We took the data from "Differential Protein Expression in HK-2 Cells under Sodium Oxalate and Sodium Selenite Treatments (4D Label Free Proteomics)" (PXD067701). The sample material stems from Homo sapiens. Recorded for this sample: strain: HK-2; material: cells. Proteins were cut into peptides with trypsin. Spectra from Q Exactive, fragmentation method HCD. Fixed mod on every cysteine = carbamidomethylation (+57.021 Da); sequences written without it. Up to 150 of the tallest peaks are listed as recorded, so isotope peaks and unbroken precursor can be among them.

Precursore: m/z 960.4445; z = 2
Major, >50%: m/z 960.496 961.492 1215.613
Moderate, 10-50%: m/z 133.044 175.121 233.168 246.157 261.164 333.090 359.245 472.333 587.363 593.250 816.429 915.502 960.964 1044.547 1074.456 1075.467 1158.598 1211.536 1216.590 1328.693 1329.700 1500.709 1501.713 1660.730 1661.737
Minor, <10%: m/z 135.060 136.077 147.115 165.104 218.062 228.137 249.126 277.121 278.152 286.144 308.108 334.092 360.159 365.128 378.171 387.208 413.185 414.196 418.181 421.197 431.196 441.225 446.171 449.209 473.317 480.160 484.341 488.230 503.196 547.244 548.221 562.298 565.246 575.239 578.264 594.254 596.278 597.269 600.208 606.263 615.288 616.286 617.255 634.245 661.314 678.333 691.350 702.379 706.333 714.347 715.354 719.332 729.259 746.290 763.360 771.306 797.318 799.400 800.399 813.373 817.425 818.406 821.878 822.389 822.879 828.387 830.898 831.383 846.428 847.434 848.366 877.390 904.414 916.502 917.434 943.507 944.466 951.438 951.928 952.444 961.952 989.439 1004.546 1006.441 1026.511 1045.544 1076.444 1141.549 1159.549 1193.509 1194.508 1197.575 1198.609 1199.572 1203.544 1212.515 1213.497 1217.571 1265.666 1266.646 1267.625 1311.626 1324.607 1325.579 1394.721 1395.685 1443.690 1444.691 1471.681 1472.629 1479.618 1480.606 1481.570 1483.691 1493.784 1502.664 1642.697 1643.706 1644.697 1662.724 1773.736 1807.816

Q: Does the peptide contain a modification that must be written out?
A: The answer is no.

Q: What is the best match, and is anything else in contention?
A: EFTAFLHPEEYDYMK, high

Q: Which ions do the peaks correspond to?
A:
Y immonium: 136.077
y1: 147.115
a2: 249.126
b2: 277.121
y2: 278.152
b3-H2O: 360.159
b3: 378.171
b4-H2O: 431.196
y3: 441.225
b4: 449.209
b5-H2O: 578.264
b5: 596.278
y9-H2O(2+): 597.269
y9(2+): 606.263
b6-H2O: 691.350
y12-NH3(2+): 763.360
y13-H2O(2+): 813.373
b13(2+): 821.878
y13(2+): 822.389
b7: 846.428
b7 isotope: 847.434
y6: 848.366
p-H2O(2+): 951.438
p-NH3(2+): 951.928
y8: 1074.456
y8 isotope: 1075.467
y9-H2O: 1193.509
y9-H2O isotope: 1194.508
y9: 1211.536
y10: 1324.607
y11: 1471.681
b13: 1642.697
b13 isotope: 1643.706
b13 2nd isotope: 1644.697
b14: 1773.736

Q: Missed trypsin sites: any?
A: No.

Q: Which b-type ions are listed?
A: b2, b3, b4, b5, b7, b13 and b14.

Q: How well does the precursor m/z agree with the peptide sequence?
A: +15.5 ppm, based on a calculated m/z of 960.4297.

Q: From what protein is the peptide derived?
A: Calumenin (CALU, O43852), residues 175 to 189.